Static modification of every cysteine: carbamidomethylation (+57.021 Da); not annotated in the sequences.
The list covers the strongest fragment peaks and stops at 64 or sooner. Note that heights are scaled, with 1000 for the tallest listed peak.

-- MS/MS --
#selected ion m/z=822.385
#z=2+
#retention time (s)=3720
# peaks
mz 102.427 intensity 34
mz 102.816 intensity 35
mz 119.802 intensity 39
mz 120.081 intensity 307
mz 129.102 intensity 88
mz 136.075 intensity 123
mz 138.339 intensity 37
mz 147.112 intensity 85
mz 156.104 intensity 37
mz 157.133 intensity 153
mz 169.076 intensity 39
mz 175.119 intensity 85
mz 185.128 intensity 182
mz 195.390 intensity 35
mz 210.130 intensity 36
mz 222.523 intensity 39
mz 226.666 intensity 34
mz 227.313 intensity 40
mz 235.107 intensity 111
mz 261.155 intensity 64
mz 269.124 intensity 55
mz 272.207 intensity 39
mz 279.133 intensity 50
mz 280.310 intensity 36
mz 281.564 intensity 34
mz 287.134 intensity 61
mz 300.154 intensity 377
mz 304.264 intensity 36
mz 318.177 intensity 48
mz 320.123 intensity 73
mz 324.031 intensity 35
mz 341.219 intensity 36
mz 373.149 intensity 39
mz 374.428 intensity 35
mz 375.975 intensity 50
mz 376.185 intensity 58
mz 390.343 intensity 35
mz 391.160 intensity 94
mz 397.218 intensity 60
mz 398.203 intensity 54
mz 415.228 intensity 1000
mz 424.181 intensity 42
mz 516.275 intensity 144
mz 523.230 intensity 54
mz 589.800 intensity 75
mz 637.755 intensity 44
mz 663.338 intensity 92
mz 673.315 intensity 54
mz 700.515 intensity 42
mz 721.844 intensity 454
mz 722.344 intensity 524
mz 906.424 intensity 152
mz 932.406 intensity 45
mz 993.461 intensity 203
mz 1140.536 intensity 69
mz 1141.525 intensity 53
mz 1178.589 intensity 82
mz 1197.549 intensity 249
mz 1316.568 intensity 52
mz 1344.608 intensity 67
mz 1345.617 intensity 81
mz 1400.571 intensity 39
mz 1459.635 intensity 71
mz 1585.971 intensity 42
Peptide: IADFGFSNEFTPGNK [0.90]
Modified residues: none; Chemical formula: C75H106N18O24; Calculated monoisotopic mass: 1642.7627 Da; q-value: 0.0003; Protein: MAP/microtubule affinity-regulating kinase 3 (LOC116299598, A0A6P8I7X4); Residues: 215-229; Precursor neutral mass: 1642.755 Da; Order taken from the database: I1-A2, N8-E9
What each peak is: immonium F (120.08) | y1-H2O (129.10) | y1 (147.11) | a2 (157.13) | b2 (185.13) | int FS (235.11) | y2 (261.16) | int PGN (269.12) | b3 (300.15) | y3 (318.18) | int DFG (320.12) | int NEF-H2O (373.15) | int NEF (391.16) | y4-H2O (397.22) | y4-NH3 (398.20) | y4 (415.23) | y5 (516.28) | y6 (663.34) | y8 (906.42) | y9 (993.46) | y10 (1140.54) | y11 (1197.55) | y12 (1344.61) | y12 M+1 (1345.62) | y13 (1459.64)

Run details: The sample was obtained from Actinia fragacea. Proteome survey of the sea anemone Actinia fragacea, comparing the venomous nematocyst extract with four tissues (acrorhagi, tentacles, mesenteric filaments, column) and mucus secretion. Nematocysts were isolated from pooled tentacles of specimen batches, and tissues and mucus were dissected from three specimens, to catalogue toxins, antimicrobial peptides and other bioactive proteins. Experimental condition: material: nematocysts; extract: SDT buffer protein extract, trypsin digest. The protein sample was treated with trypsin for digestion. The mass spectrometer used for acquisition was Q Exactive HF.